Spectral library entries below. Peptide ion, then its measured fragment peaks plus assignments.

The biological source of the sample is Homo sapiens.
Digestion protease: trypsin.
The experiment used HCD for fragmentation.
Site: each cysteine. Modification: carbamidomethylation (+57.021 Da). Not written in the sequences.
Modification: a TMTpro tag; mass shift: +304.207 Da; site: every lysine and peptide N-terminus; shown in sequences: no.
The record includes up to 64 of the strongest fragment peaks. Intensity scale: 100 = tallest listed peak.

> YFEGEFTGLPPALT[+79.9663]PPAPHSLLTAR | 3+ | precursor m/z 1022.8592
120.080 42 immonium F
136.075 13 immonium Y
138.054 40
141.102 7 internal-PA-CO
167.081 7
168.065 12
169.097 14 internal-PA
171.112 9 internal-GL
175.118 15 y(1)
186.076 9
195.112 16 internal-PP
204.086 23
227.842 94
230.170 15
231.112 11
235.118 12 internal-PH
266.149 25 internal-PPA
268.165 9 internal-GLP
278.113 7
288.134 8
305.214 16 whole tag
323.224 16
351.237 7
357.176 9
365.217 11 internal-GLPP
366.138 7
379.233 21 internal-LPPA
388.287 10
440.282 18 a(1)
451.318 26
462.270 59
468.277 20 b(1)
531.804 12 y(10) 2+
548.370 22
573.368 9 y(5)
580.331 58 y(11) 2+
580.782 14
609.289 7
615.344 15 b(2)
621.848 9 y(12)-H3PO4 2+
651.309 7
660.400 9 y(6)
744.389 24 b(3)
762.432 12 y(15)-H3PO4 2+
801.407 22 b(4)
810.961 77 y(16)-H3PO4 2+
859.951 28 y(16) 2+
894.511 31 y(8)
923.520 7
930.450 57 b(5)
1062.603 28 y(10)
1077.515 18 b(6)
1159.654 100 y(11)
1178.566 19 b(7)
1217.577 13 b(8)-H2O
1235.586 55 b(8)
1242.691 22 y(12)-H3PO4
1320.674 23 a(9)
1348.668 65 b(9)
1355.780 11 y(13)-H3PO4
1523.864 24 y(15)-H3PO4
1620.912 25 y(16)-H3PO4
2453.434 10
2922.910 7
Match probability: 99%